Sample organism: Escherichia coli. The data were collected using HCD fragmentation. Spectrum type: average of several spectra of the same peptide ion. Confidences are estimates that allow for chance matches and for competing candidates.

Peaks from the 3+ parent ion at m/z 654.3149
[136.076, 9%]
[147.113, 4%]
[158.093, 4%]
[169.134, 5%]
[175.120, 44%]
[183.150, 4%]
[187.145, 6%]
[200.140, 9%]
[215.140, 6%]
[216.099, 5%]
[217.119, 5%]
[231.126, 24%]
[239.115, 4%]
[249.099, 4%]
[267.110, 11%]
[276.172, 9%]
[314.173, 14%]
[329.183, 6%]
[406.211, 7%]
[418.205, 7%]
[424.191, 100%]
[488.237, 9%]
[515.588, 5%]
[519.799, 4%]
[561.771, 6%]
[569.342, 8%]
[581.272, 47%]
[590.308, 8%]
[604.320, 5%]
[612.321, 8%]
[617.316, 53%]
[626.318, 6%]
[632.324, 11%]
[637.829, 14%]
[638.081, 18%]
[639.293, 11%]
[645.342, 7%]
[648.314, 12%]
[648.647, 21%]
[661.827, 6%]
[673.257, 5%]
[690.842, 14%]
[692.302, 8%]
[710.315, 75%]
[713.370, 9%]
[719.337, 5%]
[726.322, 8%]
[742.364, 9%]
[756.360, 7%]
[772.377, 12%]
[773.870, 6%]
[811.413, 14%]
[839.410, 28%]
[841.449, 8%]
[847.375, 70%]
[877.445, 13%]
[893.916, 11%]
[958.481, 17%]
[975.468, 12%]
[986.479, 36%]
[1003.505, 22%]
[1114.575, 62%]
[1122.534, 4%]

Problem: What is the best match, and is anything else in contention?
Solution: FGYRDSIFKHEYQDR
Probability: 0.99

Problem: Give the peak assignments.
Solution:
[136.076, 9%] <imm. Y>
[147.113, 4%] <unknown>
[158.093, 4%] <y(1)-NH3>
[169.134, 5%] <unknown>
[175.120, 44%] <y(1)>
[183.150, 4%] <unknown>
[187.145, 6%] <unknown>
[200.140, 9%] <unknown>
[215.140, 6%] <unknown>
[216.099, 5%] <unknown>
[217.119, 5%] <unknown>
[231.126, 24%] <unknown>
[239.115, 4%] <int(HE-CO)>
[249.099, 4%] <int(HE-H2O)>
[267.110, 11%] <int(HE)>
[276.172, 9%] <int(FK)>
[314.173, 14%] <unknown>
[329.183, 6%] <unknown>
[406.211, 7%] <unknown>
[418.205, 7%] <y(3)>
[424.191, 100%] <y(6)^2>
[488.237, 9%] <y(7)^2>
[515.588, 5%] <unknown>
[519.799, 4%] <unknown>
[561.771, 6%] <y(8)^2>
[569.342, 8%] <unknown>
[581.272, 47%] <y(4)>
[590.308, 8%] <unknown>
[604.320, 5%] <unknown>
[612.321, 8%] <unknown>
[617.316, 53%] <b(10)-H2O^2>
[626.318, 6%] <b(10)^2>
[632.324, 11%] <unknown>
[637.829, 14%] <unknown>
[638.081, 18%] <unknown>
[639.293, 11%] <b(5)>
[645.342, 7%] <unknown>
[648.314, 12%] <precursor-H2O^3>
[648.647, 21%] <precursor-NH3^3>
[661.827, 6%] <y(10)^2>
[673.257, 5%] <unknown>
[690.842, 14%] <b(11)^2>
[692.302, 8%] <y(5)-H2O>
[710.315, 75%] <y(5)>
[713.370, 9%] <unknown>
[719.337, 5%] <y(11)^2>
[726.322, 8%] <b(6)>
[742.364, 9%] <unknown>
[756.360, 7%] <unknown>
[772.377, 12%] <b(12)^2>
[773.870, 6%] <unknown>
[811.413, 14%] <a(7)>
[839.410, 28%] <b(7)>
[841.449, 8%] <unknown>
[847.375, 70%] <y(6)>
[877.445, 13%] <unknown>
[893.916, 11%] <b(14)^2>
[958.481, 17%] <a(8)>
[975.468, 12%] <y(7)>
[986.479, 36%] <b(8)>
[1003.505, 22%] <unknown>
[1114.575, 62%] <b(9)>
[1122.534, 4%] <y(8)>

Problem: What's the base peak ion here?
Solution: m/z: 424.191 | Ion: y(6)^2 | Description: the last 6 residues (HEYQDR), charge 2+